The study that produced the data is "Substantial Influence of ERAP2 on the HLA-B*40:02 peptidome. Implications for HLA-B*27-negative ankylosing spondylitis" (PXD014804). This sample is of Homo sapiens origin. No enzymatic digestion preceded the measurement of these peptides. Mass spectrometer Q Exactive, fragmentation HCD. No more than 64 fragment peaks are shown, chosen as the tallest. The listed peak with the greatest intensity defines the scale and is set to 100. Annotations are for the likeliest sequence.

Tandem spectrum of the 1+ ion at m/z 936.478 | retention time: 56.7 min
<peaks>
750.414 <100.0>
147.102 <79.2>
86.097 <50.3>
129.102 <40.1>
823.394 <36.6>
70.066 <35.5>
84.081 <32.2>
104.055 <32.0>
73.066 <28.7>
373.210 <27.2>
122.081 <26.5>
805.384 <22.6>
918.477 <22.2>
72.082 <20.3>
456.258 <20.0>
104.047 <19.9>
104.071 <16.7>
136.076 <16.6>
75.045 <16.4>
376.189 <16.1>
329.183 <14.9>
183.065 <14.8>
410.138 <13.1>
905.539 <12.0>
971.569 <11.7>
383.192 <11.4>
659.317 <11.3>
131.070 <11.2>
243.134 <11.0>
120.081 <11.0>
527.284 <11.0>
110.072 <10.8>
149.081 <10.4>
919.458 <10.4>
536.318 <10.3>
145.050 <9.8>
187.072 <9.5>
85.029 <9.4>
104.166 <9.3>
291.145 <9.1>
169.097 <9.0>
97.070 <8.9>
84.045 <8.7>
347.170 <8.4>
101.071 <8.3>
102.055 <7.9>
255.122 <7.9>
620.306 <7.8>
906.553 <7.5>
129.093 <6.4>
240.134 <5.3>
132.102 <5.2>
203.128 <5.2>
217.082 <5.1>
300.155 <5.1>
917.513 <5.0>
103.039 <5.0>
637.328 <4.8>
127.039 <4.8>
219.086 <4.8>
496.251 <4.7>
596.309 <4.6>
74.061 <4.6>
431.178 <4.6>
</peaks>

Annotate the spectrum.
132.102 = y1+; 637.328 = y5+; 750.414 = y6+; 187.072 = b2+; 300.155 = b3+; 456.258 = b4+; 805.384 = b7+; 243.134 = y2-H2O+; 620.306 = y5-NH3+; 496.251 = b5-NH3+; 659.317 = b6-NH3+; 919.458 = parent-NH3+; 84.045 = imm E-H2O; 86.097 = imm L/I; 102.055 = imm E; 136.076 = imm Y

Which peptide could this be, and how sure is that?
GEIRGYEL - high, 95%

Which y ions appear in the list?
y1, y5 and y6.